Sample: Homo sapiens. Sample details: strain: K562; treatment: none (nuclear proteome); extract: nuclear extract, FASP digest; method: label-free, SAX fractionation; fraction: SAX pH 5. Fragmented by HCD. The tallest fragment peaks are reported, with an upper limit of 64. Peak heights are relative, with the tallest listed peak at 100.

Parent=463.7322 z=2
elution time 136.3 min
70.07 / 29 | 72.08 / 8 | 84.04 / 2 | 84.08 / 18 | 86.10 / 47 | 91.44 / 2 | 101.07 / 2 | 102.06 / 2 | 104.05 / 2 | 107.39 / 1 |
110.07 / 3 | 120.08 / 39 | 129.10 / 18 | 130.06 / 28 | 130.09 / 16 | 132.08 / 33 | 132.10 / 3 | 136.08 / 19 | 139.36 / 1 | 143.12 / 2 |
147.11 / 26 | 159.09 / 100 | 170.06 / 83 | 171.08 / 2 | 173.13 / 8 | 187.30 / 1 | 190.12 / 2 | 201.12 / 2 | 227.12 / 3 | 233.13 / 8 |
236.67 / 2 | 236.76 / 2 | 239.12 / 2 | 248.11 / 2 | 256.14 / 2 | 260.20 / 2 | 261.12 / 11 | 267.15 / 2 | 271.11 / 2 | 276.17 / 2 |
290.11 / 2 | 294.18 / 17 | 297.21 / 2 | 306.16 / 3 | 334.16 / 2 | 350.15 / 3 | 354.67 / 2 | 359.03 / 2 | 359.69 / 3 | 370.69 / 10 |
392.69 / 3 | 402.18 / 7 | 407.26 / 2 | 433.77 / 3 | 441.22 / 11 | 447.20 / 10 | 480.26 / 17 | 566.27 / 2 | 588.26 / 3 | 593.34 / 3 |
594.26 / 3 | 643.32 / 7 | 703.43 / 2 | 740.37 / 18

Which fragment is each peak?
* 147.11 = y1 +K
* 294.18 = y2 +F
* 480.26 = y3 +W
* 593.34 = y4 +L
* 740.37 = y5 +M(ox)
* 370.69 = y5(2+)
* 447.20 = b3 +WM(ox)L
* 129.10 = y1-H2O
* 130.09 = y1-NH3
* 276.17 = y2-H2O
* 84.08 = imm(K-NH3)
* 86.10 = imm(L/I)
* 104.05 = imm(M)
* 120.08 = imm(F)
* 159.09 = imm(W)

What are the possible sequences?
WM(ox)LWFK, firm

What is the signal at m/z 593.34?
m/z 593.34 is identified as y4, representing the last 4 residues (LWFK), charge 1+.